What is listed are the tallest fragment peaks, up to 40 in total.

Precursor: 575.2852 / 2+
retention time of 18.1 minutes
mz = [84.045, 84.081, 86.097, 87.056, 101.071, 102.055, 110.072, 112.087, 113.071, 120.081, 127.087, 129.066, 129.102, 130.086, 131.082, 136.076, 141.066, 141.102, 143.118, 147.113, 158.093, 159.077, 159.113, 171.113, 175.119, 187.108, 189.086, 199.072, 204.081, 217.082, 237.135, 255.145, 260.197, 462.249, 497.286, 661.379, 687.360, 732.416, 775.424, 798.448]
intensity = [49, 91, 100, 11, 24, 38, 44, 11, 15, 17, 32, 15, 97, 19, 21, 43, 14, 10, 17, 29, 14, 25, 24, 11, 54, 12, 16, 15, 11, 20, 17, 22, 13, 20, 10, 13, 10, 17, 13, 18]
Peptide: unknown

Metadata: Peptides were generated by digestion with trypsin. The data were collected using HCD fragmentation.